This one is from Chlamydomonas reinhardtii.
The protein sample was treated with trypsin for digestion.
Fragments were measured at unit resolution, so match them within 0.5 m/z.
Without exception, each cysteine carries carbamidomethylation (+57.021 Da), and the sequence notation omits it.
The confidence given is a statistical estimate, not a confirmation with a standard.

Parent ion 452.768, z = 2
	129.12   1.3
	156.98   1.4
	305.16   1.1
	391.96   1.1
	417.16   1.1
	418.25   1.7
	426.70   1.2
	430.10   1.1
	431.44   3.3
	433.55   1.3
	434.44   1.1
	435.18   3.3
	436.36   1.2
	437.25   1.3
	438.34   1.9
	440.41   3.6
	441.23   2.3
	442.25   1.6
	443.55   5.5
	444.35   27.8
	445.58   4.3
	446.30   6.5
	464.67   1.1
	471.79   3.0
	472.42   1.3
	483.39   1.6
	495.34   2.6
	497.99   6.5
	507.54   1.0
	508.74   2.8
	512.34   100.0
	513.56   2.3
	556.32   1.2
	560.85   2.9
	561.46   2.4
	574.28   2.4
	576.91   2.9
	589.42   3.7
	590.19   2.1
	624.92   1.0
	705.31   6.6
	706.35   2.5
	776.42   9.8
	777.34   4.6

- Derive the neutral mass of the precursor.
  Multiplying (m/z − 1.00728) by 2 gives a neutral mass of 903.521 Da.

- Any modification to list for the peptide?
  No modification to report.

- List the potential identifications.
  KAMGVLGTK, 99%

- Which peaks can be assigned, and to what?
    574.28 y6
  705.31 y7
  706.35 y7 13C
  776.42 y8
  777.34 y8 13C

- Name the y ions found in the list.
  y6, y7 and y8.